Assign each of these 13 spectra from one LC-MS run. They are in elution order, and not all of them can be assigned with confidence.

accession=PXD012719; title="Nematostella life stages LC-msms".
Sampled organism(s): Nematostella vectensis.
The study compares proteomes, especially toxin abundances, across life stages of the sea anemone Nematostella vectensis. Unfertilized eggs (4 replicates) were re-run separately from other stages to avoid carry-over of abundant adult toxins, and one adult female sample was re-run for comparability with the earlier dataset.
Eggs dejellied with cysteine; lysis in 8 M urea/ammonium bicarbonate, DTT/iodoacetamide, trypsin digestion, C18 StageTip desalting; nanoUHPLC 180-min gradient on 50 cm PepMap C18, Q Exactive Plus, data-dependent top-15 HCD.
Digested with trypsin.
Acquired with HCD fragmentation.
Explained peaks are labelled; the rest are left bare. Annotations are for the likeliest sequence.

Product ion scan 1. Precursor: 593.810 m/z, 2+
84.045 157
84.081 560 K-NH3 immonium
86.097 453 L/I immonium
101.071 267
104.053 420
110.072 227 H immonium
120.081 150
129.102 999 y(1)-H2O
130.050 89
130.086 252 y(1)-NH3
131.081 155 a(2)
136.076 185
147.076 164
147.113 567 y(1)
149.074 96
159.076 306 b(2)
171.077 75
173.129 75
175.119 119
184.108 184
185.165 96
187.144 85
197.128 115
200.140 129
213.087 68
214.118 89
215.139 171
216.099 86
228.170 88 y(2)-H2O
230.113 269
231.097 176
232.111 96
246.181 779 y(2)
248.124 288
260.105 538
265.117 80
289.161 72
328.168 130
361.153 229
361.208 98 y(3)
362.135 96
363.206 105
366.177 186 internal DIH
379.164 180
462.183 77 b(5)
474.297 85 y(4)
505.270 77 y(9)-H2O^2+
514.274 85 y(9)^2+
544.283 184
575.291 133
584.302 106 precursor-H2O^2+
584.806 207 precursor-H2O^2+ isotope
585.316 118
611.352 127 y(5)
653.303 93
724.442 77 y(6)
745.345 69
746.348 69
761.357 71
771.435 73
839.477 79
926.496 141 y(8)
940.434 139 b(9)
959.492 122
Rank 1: TGTSDIHLDVK with an M+1 precursor
Estimated confidence: 0.99
Close rivals: none

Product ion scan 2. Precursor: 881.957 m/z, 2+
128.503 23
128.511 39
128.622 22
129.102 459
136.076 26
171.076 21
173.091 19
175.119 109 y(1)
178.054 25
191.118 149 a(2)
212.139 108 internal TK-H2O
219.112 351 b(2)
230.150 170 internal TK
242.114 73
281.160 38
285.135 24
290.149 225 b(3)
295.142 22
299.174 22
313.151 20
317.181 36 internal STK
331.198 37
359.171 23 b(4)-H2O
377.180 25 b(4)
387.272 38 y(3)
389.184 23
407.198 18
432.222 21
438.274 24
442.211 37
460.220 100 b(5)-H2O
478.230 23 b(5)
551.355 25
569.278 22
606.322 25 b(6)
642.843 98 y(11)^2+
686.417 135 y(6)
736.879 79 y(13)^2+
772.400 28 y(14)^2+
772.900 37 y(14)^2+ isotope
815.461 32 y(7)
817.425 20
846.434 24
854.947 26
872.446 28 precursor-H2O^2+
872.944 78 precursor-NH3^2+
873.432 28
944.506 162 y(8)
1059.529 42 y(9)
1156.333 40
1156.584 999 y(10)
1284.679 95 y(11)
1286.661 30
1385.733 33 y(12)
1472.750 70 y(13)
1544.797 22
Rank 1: AFASTKPDEEGIEIVR with an M+1 precursor
Estimated confidence: 0.99
Close rivals: none

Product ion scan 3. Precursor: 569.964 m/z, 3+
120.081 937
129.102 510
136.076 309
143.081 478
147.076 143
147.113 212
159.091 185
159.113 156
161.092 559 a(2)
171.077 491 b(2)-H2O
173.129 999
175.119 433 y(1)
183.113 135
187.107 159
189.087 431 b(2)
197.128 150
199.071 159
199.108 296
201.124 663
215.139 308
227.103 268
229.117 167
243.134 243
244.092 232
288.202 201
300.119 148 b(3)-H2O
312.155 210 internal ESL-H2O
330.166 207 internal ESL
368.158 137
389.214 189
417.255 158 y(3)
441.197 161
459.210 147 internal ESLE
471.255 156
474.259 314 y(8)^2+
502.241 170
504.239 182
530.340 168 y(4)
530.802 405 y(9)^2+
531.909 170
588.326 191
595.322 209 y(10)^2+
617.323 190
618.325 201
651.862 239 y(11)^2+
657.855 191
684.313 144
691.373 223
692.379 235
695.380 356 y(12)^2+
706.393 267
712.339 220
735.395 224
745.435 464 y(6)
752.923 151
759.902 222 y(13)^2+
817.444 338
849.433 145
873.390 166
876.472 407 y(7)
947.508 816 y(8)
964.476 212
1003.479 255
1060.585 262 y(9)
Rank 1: STESLEIAMSQLNKR with an M+1 precursor
Estimated confidence: 0.99
Close rivals: none

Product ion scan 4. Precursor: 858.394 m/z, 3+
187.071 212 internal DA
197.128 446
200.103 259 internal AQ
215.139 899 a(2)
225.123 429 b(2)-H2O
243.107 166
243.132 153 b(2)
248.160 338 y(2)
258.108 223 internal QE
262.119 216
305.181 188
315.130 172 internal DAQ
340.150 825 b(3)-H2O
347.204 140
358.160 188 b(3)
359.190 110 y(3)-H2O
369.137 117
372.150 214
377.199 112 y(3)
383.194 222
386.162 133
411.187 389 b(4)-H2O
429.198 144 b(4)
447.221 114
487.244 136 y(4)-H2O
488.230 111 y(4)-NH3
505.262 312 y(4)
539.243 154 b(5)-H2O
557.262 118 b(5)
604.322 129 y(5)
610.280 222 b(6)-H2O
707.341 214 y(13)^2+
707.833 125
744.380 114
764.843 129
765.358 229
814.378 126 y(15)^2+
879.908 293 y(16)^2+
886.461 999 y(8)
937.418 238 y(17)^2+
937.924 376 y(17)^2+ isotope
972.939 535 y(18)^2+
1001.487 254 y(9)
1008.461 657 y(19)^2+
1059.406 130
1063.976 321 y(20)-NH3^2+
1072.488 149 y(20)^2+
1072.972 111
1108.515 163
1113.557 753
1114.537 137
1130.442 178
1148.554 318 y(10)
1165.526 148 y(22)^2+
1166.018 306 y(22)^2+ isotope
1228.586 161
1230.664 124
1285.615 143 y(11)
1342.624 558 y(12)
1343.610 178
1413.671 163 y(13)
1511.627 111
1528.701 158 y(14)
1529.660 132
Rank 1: ELDAQAADMVDAGHFDPNAVQETK with an M+1 precursor
Estimated confidence: 0.99
Close rivals: none

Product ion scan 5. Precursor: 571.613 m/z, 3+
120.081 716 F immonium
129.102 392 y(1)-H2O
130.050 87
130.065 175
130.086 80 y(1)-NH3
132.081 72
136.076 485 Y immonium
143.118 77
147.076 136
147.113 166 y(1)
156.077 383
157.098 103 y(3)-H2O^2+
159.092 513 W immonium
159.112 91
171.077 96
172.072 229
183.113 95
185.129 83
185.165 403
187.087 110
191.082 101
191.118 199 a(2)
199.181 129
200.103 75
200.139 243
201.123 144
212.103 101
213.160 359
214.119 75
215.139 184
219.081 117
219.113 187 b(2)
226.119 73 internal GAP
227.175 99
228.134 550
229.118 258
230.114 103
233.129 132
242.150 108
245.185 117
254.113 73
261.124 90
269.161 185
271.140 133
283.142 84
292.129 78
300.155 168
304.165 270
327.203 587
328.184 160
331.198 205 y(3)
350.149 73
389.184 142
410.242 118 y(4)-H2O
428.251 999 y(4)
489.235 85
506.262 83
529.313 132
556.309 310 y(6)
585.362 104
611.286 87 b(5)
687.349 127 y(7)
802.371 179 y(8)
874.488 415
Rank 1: FATQYWIDMGAPPSK with an M+1 precursor
Estimated confidence: 0.99
Close rivals: none

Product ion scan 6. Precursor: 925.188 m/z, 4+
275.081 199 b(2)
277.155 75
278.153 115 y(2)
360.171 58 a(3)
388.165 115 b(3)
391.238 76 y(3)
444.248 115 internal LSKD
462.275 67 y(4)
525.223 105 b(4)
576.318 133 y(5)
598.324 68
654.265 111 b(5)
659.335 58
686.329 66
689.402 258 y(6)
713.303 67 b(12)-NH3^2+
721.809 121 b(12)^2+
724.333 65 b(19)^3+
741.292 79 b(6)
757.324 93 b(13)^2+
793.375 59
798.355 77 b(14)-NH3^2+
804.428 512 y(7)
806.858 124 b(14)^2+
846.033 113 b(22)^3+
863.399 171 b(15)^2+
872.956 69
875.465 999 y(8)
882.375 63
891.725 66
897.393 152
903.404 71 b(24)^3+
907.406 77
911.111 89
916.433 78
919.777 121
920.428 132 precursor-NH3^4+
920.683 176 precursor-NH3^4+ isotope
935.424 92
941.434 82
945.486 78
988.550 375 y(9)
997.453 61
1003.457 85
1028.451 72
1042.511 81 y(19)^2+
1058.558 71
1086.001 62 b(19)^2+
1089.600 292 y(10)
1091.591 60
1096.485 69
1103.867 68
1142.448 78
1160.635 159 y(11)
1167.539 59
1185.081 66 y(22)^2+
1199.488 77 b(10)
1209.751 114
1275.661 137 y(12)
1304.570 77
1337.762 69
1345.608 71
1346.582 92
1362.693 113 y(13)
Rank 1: C(cam)NIHESWTNGKDAVLSKDDYSDATLADINALMK with an M+2 precursor
Estimated confidence: 0.99
Close rivals: none

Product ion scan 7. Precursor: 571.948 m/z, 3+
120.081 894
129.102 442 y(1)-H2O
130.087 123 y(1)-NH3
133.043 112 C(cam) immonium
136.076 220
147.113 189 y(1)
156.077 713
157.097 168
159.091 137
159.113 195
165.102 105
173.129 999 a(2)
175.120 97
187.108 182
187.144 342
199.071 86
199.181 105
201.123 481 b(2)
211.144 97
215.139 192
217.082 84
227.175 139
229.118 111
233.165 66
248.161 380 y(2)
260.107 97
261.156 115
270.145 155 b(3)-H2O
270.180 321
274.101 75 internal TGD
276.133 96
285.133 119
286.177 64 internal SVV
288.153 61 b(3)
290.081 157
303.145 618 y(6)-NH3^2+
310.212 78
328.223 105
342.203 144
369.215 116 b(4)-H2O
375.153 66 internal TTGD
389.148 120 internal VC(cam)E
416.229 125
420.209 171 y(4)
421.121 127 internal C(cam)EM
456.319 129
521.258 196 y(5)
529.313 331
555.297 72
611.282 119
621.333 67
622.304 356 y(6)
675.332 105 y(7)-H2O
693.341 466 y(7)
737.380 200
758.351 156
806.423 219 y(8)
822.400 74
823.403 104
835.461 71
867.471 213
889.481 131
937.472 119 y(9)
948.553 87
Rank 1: SLSVVC(cam)EMLATTGDTK with an M+2 precursor
Estimated confidence: 0.99
Close rivals: none

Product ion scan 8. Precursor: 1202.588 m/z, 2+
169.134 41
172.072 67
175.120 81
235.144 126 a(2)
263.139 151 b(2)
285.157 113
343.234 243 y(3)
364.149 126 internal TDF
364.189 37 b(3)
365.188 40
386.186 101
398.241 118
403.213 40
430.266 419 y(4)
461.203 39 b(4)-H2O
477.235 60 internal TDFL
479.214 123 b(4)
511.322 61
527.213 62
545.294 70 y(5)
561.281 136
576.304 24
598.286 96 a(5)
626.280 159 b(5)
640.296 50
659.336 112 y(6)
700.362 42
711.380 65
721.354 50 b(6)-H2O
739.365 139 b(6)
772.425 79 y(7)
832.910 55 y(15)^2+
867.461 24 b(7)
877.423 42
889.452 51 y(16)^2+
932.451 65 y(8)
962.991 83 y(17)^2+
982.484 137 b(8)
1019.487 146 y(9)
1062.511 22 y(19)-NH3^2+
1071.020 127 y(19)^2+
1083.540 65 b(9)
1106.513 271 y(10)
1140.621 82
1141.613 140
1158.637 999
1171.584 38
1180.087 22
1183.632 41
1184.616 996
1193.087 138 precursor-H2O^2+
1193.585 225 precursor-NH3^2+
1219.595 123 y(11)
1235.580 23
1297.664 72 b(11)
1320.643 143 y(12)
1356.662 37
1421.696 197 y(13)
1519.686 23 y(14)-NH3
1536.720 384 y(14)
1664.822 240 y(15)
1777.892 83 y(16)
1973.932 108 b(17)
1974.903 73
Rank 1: YVTDFLKDTTLSSC(cam)LNDSPVK with an M+1 precursor
Estimated confidence: 0.99
Close rivals: none

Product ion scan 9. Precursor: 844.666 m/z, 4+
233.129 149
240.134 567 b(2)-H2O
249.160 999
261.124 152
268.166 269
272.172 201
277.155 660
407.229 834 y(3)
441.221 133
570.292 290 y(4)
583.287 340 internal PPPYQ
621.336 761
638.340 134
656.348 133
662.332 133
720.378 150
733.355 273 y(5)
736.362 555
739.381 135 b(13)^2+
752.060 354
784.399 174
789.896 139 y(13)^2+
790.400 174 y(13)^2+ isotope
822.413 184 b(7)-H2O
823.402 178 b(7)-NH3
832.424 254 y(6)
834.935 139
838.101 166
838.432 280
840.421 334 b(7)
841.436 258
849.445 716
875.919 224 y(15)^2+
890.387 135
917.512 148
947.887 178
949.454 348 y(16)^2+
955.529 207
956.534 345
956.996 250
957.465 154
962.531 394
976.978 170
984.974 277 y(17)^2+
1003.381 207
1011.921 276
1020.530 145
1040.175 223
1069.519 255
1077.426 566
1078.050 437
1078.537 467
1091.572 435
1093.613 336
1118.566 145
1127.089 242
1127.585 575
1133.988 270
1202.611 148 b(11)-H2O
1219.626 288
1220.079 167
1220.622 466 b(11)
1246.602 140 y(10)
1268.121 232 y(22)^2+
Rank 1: EKPPPYQPPSVWAFGDFGKEDGLVYYPYK with an M+1 precursor
Estimated confidence: 0.90
Close rivals: none

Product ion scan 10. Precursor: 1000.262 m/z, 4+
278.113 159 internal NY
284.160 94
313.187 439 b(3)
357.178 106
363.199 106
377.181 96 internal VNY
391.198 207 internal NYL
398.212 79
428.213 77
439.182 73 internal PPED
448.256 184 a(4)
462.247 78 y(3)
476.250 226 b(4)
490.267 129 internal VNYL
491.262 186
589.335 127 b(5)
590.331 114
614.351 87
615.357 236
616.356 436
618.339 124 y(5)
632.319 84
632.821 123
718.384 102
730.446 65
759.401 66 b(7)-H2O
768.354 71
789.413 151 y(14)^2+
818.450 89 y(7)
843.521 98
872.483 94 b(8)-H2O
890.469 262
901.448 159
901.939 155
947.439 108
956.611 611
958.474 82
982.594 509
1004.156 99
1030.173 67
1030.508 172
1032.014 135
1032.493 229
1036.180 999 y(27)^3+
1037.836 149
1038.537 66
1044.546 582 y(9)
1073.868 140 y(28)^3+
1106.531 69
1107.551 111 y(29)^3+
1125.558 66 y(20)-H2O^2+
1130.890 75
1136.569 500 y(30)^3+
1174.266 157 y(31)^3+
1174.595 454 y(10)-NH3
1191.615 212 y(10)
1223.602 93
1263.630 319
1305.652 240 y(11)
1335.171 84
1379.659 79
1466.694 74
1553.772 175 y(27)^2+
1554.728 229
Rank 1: VVNYLSTLPPEDRPFGIVYEESGKNFPETVGVWTR with an M+2 precursor
Estimated confidence: 0.90
Close rivals: none

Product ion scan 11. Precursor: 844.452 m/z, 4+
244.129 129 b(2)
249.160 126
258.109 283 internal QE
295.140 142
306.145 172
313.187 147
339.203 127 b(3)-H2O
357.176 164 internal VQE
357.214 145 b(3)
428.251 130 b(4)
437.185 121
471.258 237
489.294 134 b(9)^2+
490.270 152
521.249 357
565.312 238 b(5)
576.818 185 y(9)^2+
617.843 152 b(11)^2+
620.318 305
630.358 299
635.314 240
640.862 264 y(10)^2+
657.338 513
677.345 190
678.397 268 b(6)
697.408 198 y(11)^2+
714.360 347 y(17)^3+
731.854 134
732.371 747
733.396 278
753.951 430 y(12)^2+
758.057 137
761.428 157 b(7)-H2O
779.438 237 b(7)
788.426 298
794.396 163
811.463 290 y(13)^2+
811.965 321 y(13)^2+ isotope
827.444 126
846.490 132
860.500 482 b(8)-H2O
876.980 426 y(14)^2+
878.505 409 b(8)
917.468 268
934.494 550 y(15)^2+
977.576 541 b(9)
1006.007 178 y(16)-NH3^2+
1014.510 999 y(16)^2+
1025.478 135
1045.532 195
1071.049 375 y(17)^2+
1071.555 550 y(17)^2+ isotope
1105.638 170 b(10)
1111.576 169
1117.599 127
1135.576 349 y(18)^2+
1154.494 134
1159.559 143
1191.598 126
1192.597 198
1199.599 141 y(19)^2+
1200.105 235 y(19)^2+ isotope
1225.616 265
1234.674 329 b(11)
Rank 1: (carb)-VTLAHLTVVQELC(cam)DMDLLKTPEHFPIRR
Estimated confidence: 0.80
Close rivals: none

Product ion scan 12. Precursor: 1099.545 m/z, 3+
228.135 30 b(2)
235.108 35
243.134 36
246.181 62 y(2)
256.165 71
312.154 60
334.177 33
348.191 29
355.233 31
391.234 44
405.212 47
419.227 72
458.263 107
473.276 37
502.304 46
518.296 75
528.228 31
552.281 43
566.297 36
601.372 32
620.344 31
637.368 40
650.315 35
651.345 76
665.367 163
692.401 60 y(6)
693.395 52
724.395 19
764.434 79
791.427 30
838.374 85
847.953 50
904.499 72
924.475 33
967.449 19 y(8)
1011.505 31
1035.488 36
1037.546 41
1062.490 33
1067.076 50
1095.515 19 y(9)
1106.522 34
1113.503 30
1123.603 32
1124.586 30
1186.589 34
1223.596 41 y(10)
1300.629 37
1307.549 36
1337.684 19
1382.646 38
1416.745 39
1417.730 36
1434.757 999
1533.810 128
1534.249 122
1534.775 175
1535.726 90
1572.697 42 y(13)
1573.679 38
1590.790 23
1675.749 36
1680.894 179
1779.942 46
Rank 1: QVPVDTDLQEIIKEISMMQQC(cam)DSPYVVK with an M+3 precursor
Estimated confidence: 0.80
Close rivals: QVPVDTDLQ(deam)EIIKEISMMQQC(cam)DSPYVVK with an M+2 precursor [0.05]
Either deamidation, or the instrument picked a heavier isotope.

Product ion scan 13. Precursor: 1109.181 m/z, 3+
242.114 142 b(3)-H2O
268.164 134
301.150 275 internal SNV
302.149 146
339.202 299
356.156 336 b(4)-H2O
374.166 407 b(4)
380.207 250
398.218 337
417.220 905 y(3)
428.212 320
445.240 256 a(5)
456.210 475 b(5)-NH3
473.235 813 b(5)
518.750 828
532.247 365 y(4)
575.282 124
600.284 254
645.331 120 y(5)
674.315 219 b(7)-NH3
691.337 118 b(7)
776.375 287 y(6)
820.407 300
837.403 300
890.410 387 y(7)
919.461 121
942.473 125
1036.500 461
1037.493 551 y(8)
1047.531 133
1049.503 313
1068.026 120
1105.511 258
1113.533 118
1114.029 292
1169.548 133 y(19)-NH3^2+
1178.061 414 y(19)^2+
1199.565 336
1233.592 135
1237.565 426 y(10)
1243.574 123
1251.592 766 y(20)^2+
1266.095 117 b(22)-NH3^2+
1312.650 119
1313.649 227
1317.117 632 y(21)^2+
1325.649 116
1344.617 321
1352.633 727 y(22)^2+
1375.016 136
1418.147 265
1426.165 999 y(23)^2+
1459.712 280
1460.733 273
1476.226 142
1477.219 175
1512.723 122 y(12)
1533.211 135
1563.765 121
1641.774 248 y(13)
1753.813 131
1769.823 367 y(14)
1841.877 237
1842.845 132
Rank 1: ATSNVFAMFDQTQIQEFKEAFNMIDQNR with an M+2 precursor
Estimated confidence: 0.90
Close rivals: none